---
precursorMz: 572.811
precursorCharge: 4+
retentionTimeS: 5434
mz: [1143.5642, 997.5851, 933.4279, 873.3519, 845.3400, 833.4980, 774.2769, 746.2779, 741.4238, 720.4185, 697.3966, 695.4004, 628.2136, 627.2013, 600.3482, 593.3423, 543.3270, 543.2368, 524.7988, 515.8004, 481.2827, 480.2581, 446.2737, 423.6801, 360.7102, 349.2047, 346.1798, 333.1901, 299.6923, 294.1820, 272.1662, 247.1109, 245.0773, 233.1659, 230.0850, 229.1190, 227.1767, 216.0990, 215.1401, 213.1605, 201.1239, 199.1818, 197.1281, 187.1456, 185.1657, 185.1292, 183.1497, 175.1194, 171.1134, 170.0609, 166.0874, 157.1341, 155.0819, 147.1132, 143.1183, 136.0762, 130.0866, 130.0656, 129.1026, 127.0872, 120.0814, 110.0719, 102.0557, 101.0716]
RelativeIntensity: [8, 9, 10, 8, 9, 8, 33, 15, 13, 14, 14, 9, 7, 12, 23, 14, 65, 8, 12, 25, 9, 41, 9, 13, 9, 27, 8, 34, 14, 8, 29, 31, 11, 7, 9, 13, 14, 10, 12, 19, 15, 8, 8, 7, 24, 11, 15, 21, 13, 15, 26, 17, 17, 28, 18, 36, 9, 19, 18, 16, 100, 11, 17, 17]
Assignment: RIHEAIIQSPPIDYFDVFK, near certain
Mods: none | Monoisotopic mass: 2287.2001 Da | Share of listed intensity explained: 32% | Cleavages seen: 9 of 18 | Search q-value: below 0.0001 | From protein: Damage-control phosphatase ARMT1 (ARMT1, Q9H993) | Protein positions: 123-141 | Residues whose order the peaks leave open: R1-I6, P11-I12, D13-D16
Marked peaks:
- 120.0814: Imm-F
- 136.0762: Imm-Y
- 147.1132: y1
- 515.8004: b9-18^2
- 129.1026: y1-18
- 101.0716: Imm-Q
- 102.0557: Imm-E
- 127.0872: b2-17^2
- 720.4185: b6
- 524.7988: b9^2
- 110.0719: Imm-H
- 933.4279: y7
- 481.2827: b8^2
- 130.0866: y1-17
- 360.7102: b6^2
- 833.4980: b7
- 294.1820: y2
- 197.1281: y3^2
- 1143.5642: y9

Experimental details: Biological source: Homo sapiens. Recorded for this sample: strain: U-2 OS; material: cells. The digesting enzyme was trypsin. MS/MS on Q Exactive HF, fragmentation by HCD.